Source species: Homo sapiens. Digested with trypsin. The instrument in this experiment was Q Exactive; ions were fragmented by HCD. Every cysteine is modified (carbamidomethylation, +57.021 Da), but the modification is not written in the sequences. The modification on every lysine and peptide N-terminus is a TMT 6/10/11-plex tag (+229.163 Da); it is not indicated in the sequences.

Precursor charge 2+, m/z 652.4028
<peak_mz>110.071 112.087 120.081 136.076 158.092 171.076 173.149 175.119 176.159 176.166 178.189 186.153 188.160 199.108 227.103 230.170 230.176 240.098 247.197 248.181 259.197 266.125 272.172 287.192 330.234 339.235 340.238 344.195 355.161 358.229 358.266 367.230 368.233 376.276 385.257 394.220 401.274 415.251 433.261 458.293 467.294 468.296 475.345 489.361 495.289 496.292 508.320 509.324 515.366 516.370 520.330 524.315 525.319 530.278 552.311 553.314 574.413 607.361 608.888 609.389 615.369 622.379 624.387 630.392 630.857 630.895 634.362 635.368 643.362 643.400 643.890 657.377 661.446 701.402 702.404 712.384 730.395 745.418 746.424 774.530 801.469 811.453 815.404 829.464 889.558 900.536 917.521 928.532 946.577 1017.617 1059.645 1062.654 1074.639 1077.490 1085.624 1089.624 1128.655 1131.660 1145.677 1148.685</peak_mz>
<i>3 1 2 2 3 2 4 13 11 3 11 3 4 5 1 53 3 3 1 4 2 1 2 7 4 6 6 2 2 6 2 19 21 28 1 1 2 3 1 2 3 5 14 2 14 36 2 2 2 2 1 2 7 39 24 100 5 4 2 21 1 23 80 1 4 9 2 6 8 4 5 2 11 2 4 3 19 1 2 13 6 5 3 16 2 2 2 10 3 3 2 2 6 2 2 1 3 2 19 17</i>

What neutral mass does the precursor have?
A neutral mass of 1302.791 Da follows from (m/z − 1.00728) × 2.

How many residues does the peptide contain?
9 amino acid residues.

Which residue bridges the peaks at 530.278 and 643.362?
With a residue mass of 113.084, leucine or isoleucine (L/I) matches the gap of 113.084.

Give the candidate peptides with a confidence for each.
GAGDLSVVK - 99%

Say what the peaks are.
376.276: y1
475.345: y2
574.413: y3
661.446: y4
774.530: y5
889.558: y6
946.577: y7
1017.617: y8
287.192: b1
358.229: b2
415.251: b3
530.278: b4
643.362: b5
730.395: b6
829.464: b7
928.532: b8
358.266: y1-H2O
712.384: b6-H2O
811.453: b7-H2O
259.197: a1
330.234: a2
615.369: a5
702.404: a6
801.469: a7
900.536: a8
643.400: precursor-H2O^2
643.890: precursor-NH3^2
230.170: cleaved tag